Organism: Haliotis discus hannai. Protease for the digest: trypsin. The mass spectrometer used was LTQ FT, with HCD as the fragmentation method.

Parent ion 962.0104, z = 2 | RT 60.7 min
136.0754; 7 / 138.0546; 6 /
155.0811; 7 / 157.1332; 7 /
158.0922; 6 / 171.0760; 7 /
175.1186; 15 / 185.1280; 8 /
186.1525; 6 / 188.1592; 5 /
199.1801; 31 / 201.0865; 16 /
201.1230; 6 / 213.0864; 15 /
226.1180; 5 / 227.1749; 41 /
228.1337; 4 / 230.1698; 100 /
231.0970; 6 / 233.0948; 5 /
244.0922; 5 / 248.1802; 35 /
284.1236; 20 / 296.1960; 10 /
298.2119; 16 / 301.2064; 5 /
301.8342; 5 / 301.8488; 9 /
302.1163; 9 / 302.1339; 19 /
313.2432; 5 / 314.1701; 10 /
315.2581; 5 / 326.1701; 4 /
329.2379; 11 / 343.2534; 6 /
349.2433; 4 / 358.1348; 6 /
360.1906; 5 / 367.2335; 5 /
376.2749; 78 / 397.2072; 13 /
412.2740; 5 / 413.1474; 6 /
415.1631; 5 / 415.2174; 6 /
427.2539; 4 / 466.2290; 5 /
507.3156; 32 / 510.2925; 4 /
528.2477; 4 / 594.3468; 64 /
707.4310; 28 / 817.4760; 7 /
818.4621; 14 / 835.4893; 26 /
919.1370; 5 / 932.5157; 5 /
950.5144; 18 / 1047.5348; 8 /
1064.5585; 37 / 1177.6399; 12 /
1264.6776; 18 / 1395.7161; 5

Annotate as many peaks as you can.
y1 376.27 | y2 507.32 | y3 594.35 | y4 707.43 | y5 835.49 | y6 950.51 | y7 1064.56 | y8 1177.64 | y9 1264.68 | y10 1395.72 | b2 227.17 | b3 298.21 | b4 427.25 | y5-H2O 817.48 | y5-NH3 818.46 | y7-NH3 1047.53 | b5-H2O 510.29 | a2 199.18 | internal LA-CO 157.13 | internal LA 185.13 | internal AE 201.09 | internal SI 201.12 | internal ET-H2O 213.09 | internal IN 228.13 | internal ET 231.10 | internal TM 233.09 | internal DQ 244.09 | internal AET-H2O 284.12 | internal AET 302.13 | internal LAE 314.17 | internal NDQ 358.13 | internal LAET 415.22 | intact tag 230.17

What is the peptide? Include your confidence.
* ILAETMSINDQLSMK[TMT6plex] [99%]